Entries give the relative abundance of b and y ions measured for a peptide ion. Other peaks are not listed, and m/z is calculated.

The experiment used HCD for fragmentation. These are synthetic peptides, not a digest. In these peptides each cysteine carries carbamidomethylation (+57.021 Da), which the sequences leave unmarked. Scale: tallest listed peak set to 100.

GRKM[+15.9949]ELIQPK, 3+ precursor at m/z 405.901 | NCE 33
147.113 ... 23 "y1"
214.130 ... 9 "b2"
243.158 ... 2 "y4^2"
244.166 ... 100 "y2"
245.134 ... 4 "b4^2"
299.700 ... 4 "y5^2"
309.655 ... 8 "b5^2"
342.225 ... 23 "b3"
366.197 ... 13 "b6^2"
372.224 ... 10 "y3"
422.739 ... 8 "b7^2"
485.308 ... 31 "y4"
486.768 ... 5 "b8^2"
489.260 ... 3 "b4"
598.392 ... 13 "y5"
618.303 ... 10 "b5"
727.435 ... 6 "y6"
731.387 ... 6 "b6"
844.471 ... 4 "b7"

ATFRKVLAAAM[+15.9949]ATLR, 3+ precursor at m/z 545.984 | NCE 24
173.092 ... 35 "b2"
175.119 ... 40 "y1"
288.203 ... 10 "y2"
304.165 ... 19 "y5^2"
339.684 ... 50 "y6^2"
352.216 ... 28 "b6^2"
375.202 ... 37 "y7^2"
389.251 ... 31 "y3"
408.758 ... 51 "b7^2"
410.721 ... 22 "y8^2"
444.277 ... 71 "b8^2"
460.288 ... 75 "y4"
467.263 ... 16 "y9^2"
476.262 ... 8 "b4"
479.795 ... 100 "b9^2"
515.314 ... 56 "b10^2"
588.832 ... 34 "b11^2"
604.357 ... 10 "b5"
607.323 ... 93 "y5"
624.350 ... 13 "b12^2"
678.360 ... 93 "y6"
703.425 ... 18 "b6"
731.416 ... 18 "b14^2"
732.429 ... 37 "y13^2"
749.397 ... 79 "y7"
816.509 ... 13 "b7"
820.435 ... 54 "y8"
887.546 ... 19 "b8"
933.519 ... 11 "y9"
1029.620 ... 9 "b10"

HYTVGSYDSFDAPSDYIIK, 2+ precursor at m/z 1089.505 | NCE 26
147.113 ... 13 "y1"
260.197 ... 36 "y2"
301.130 ... 100 "b2"
402.177 ... 24 "b3"
501.246 ... 16 "b4"
536.344 ... 32 "y4"
558.267 ... 18 "b5"
628.314 ... 8 "y11^2"
645.299 ... 18 "b6"
808.362 ... 7 "b7"
835.456 ... 51 "y7"
903.368 ... 19 "b16^2"
906.493 ... 64 "y8"
923.389 ... 29 "b8"
959.910 ... 5 "b17^2"
1020.975 ... 18 "y18^2"
1021.520 ... 30 "y9"
1157.490 ... 7 "b10"
1168.589 ... 5 "y10"
1255.620 ... 25 "y11"
1272.517 ... 49 "b11"
1343.554 ... 49 "b12"
1370.647 ... 18 "y12"
1533.711 ... 5 "y13"
1620.743 ... 5 "y14"
1642.666 ... 6 "b15"
1677.764 ... 16 "y15"
1877.880 ... 12 "y17"

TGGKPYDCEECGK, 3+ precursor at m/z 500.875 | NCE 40
147.113 ... 37 "y1"
159.076 ... 47 "b2"
204.134 ... 58 "y2"
344.193 ... 9 "b4"
364.165 ... 100 "y3"
493.208 ... 50 "y4"
579.216 ... 33 "y9^2"
622.250 ... 31 "y5"
643.263 ... 9 "y10^2"
782.281 ... 35 "y6"
897.308 ... 44 "y7"
1060.371 ... 34 "y8"
1157.424 ... 78 "y9"

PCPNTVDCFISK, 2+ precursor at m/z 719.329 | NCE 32
147.113 ... 26 "y1"
234.145 ... 23 "y2"
258.091 ... 75 "b2"
590.787 ... 32 "y10^2"
654.328 ... 20 "y5"
769.355 ... 10 "y6"
969.471 ... 10 "y8"
1180.567 ... 100 "y10"

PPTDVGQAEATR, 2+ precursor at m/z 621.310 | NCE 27
175.119 ... 6 "y1"
195.113 ... 4 "b2"
276.167 ... 1 "y2"
296.160 ... 3 "b3"
347.204 ... 8 "y3"
411.187 ... 22 "b4"
476.246 ... 4 "y4"
510.256 ... 11 "b5"
524.257 ... 2 "y10^2"
547.283 ... 8 "y5"
567.277 ... 1 "b6"
572.783 ... 100 "y11^2"
675.342 ... 5 "y6"
695.336 ... 2 "b7"
732.363 ... 33 "y7"
766.373 ... 1 "b8"
831.432 ... 25 "y8"
895.416 ... 8 "b9"
946.459 ... 12 "y9"
966.453 ... 3 "b10"
1047.506 ... 20 "y10"
1067.500 ... 1 "b11"
1144.559 ... 24 "y11"

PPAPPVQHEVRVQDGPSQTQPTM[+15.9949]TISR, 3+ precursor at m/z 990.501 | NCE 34
175.119 ... 50 "y1"
195.113 ... 74 "b2"
262.151 ... 8 "y2"
266.150 ... 100 "b3"
363.203 ... 42 "b4"
460.255 ... 8 "b5"
476.283 ... 14 "y4"
559.324 ... 21 "b6"
623.318 ... 10 "y5"
687.382 ... 11 "b7"
775.907 ... 77 "b14^2"
821.419 ... 32 "y7"
896.460 ... 24 "b17^2"
953.484 ... 17 "b9"
959.476 ... 9 "y17^2"
1050.525 ... 12 "y9"
1075.043 ... 7 "b20^2"
1174.093 ... 18 "b22^2"
1255.624 ... 12 "y22^2"
1304.151 ... 13 "y23^2"
1419.690 ... 54 "y13"

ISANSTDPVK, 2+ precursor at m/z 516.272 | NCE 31
147.113 ... 24 "y1"
201.123 ... 37 "b2"
343.234 ... 40 "y3"
386.203 ... 3 "b4"
416.214 ... 3 "y8^2"
458.261 ... 4 "y4"
459.730 ... 5 "y9^2"
559.309 ... 9 "y5"
646.341 ... 26 "y6"
760.384 ... 35 "y7"
831.421 ... 79 "y8"
918.453 ... 100 "y9"

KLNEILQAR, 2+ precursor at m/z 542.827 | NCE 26
175.119 ... 5 "y1"
242.186 ... 15 "b2"
246.156 ... 4 "y2"
356.224 ... 4 "b6^2"
356.229 ... 4 "b3"
374.215 ... 9 "y3"
422.238 ... 1 "y7^2"
478.780 ... 3 "y8^2"
485.272 ... 5 "b4"
487.299 ... 27 "y4"
598.356 ... 8 "b5"
600.383 ... 27 "y5"
711.440 ... 7 "b6"
729.425 ... 22 "y6"
839.499 ... 2 "b7"
843.468 ... 100 "y7"
910.536 ... 3 "b8"
956.552 ... 64 "y8"

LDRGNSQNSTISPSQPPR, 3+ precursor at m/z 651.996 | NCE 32
175.119 ... 13 "y1"
272.172 ... 6 "y2"
341.188 ... 19 "y6^2"
369.224 ... 23 "y3"
384.704 ... 10 "y7^2"
386.191 ... 5 "b7^2"
443.212 ... 8 "b8^2"
486.728 ... 4 "b9^2"
497.283 ... 4 "y4"
556.284 ... 7 "b5"
584.315 ... 13 "y5"
637.310 ... 5 "b12^2"
643.316 ... 21 "b6"
681.368 ... 73 "y6"
768.400 ... 100 "y7"
771.374 ... 17 "b7"
881.484 ... 29 "y8"
885.417 ... 17 "b8"
972.449 ... 8 "b9"
982.532 ... 11 "y9"
1073.497 ... 15 "b10"
1186.581 ... 6 "b11"
1273.613 ... 4 "b12"